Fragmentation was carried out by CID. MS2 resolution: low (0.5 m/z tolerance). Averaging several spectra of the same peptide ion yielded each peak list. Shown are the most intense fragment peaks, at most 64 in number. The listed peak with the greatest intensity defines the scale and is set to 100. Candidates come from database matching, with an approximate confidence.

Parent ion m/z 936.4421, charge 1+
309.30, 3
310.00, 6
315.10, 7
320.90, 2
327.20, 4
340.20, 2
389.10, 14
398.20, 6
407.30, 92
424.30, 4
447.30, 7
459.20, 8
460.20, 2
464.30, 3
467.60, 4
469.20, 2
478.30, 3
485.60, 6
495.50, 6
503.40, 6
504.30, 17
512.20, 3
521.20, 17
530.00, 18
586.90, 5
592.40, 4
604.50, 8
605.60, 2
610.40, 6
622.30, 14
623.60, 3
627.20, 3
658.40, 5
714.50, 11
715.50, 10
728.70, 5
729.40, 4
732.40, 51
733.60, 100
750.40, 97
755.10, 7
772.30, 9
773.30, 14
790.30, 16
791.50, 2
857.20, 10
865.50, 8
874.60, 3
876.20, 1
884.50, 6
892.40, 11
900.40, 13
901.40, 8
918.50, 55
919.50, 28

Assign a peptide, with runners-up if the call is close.
* ADQTNPYK | very high

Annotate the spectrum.
mz,ion
389.10,y3-H2O
407.30,y3
521.20,y4
622.30,y5
732.40,y6-H2O
750.40,y6
772.30,b7-H2O
790.30,b7
865.50,y7
918.50,parent-H2O

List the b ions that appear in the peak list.
b7.

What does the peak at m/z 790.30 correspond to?
m/z 790.30 is b7: the first 7 residues (ADQTNPY), charge 1+.